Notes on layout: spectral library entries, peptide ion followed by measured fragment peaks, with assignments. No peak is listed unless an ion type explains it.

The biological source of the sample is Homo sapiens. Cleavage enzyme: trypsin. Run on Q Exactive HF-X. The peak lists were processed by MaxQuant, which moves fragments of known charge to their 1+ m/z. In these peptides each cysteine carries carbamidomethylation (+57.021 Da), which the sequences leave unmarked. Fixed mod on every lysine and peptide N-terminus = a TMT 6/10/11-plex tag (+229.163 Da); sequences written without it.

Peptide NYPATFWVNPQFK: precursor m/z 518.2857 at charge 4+
(120.081) 59 Imm-F
(136.076) 23 Imm-Y
(159.092) 74 Imm-W
(221.129) 8 TF-CO internal
(226.119) 16 PQ internal
(230.171) 37 whole tag
(249.124) 5 TF internal
(258.161) 10 WV-CO internal
(286.156) 6 WV internal
(306.161) 7 FW-CO internal
(316.219) 6 a1+
(334.156) 10 FW internal
(344.214) 47 b1+
(376.277) 77 y1+
(479.283) 27 a2+
(507.278) 100 b2+
(523.346) 71 y2+
(604.331) 9 b3+
(633.394) 6 y3-H2O+
(634.378) 19 y3-NH3+
(647.373) 6 a4+
(651.404) 11 y3+
(675.368) 23 b4+
(731.431) 12 y4-NH3+
(748.459) 39 y4+
(758.405) 14 b5-H2O+
(776.417) 14 b5+
(905.474) 19 b6-H2O+
(923.485) 12 b6+
(1091.554) 7 b7-H2O+
Conf.: almost certain, 99%

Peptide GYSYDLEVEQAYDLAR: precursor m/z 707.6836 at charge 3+
(101.071) 8 Imm-Q
(102.055) 24 Imm-E
(136.076) 36 Imm-Y
(158.093) 6 y1-NH3+
(175.120) 35 y1+
(201.124) 16 DL-CO internal
(229.119) 12 DL internal
(230.171) 70 whole tag
(246.157) 7 y2+
(279.099) 9 YD internal
(350.136) 7 AYD internal
(359.242) 32 y3+
(450.257) 8 b2+
(474.269) 11 y4+
(537.289) 20 b3+
(637.333) 17 y5+
(700.353) 9 b4+
(815.381) 100 b5+
(819.405) 8 y7-NH3+
(836.429) 13 y7+
(928.466) 22 b6+
(965.474) 15 y8+
(1029.515) 8 a7+
(1057.509) 33 b7+
(1064.541) 9 y9+
Conf.: almost certain, 99%

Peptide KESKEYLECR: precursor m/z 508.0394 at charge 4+
(136.076) 7 Imm-Y
(158.093) 5 y1-NH3+
(175.119) 12 y1+
(230.171) 21 whole tag
(318.124) 5 y2-NH3+
(335.150) 23 y2+
(559.435) 5 a1+
(716.472) 5 b2+
(740.342) 5 y5+
(1289.806) 19 b5+
(1313.674) 6 y8+
(1424.876) 11 a6+
(1452.870) 21 b6+
(1537.959) 8 a7+
(1565.955) 13 b7+
(1667.004) 6 a8+
(1694.999) 18 b8+
(2029.141) 100 precursor+
Conf.: almost certain, 99%

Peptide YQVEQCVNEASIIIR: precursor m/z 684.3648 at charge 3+
(101.071) 16 Imm-Q
(102.055) 22 Imm-E
(133.043) 28 Imm-C(cam)
(136.076) 36 Imm-Y
(175.119) 36 y1+
(230.171) 100 whole tag
(393.234) 17 b1+
(521.294) 67 b2+
(601.405) 19 y5+
(620.362) 52 b3+
(672.442) 25 y6+
(749.405) 54 b4+
(801.486) 14 y7+
(821.427) 47 y14-NH3++
(877.465) 23 b5+
(915.528) 42 y8+
(1633.775) 58 b12-NH3+
Conf.: almost certain, 99%